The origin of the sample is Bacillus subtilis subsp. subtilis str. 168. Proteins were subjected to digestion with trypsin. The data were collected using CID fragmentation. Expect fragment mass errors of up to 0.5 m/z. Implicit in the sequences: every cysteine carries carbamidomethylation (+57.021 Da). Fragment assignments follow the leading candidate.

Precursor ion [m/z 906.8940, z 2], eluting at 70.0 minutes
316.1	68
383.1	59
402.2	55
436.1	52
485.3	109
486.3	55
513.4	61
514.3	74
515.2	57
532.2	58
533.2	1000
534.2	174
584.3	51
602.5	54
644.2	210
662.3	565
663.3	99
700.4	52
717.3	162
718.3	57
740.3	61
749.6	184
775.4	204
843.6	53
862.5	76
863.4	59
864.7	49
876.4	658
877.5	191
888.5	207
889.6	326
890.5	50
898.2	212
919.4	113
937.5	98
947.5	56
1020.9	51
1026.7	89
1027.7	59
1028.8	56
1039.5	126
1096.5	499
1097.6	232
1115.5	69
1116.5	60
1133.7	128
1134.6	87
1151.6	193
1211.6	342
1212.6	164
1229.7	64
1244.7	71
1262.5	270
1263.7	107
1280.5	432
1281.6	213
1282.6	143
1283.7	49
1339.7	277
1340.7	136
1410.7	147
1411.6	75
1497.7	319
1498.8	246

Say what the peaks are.
436.1,y3 +CEK
533.2,y4 +P
662.3,y5 +E
775.4,y6 +I
876.4,y7 +T
1039.5,y8 +Y
1096.5,y9 +G
1211.6,y10 +D
1339.7,y12 +GA
1410.7,y13 +A
1497.7,y14 +S
749.6,y14^2+
316.1,b2 +WE
717.3,b7
937.5,b9 +GY
1151.6,b11 +TI
1280.5,b12 +E
740.3,y14-18^2+
584.3,b6-18
919.4,b9-18
1262.5,b12-18
898.2,p-18^2+
534.2,y4 M+1
663.3,y5 M+1
718.3,b7 M+1
877.5,y7 M+1
1097.6,y9 M+1
1212.6,y10 M+1
1281.6,b12 M+1
1340.7,y12 M+1
1411.6,y13 M+1
1498.8,y14 M+1

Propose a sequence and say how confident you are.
{"WESAGADGYTIEPCEK": "99%"}

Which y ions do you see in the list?
y3, y4, y5, y6, y7, y8, y9, y10, y12, y13 and y14.

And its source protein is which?
Chaperone protein HtpG (htpG, P46208), residues 147 to 162.

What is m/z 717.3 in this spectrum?
m/z 717.3 is assigned as b7, that is, the first 7 residues (WESAGAD), charge 1+.